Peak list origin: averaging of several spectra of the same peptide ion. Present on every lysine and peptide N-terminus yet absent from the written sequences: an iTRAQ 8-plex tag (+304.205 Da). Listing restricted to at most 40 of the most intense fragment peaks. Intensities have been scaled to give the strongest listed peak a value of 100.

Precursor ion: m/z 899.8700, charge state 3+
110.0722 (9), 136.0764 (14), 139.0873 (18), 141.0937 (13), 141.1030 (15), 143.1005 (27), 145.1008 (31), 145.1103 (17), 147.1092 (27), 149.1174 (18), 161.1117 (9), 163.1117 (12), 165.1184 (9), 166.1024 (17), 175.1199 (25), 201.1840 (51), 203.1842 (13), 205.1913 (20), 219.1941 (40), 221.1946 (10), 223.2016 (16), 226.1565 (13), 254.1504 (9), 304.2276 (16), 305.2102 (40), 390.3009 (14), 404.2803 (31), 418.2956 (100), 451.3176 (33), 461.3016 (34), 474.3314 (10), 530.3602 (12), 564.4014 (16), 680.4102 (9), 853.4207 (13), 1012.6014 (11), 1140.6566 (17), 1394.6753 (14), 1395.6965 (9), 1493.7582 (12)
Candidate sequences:
- IPKPGEEVQVGDYLLK (90%)
Mods: only the fixed ones; Calculated mass: 2696.5881 Da; Share of listed intensity explained: 32%; Taxon: Escherichia coli
Peak annotations: y1+ at 451.3176; y2+ at 564.4014; y6+ at 1012.6014; y15++ at 1140.6566; b1+ at 418.2956; b3++ at 474.3314; b7++ at 680.4102; a1+ at 390.3009; immonium Y at 136.0764; whole tag at 305.2102

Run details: The specimen is from Escherichia coli. Ion dissociation was performed by HCD.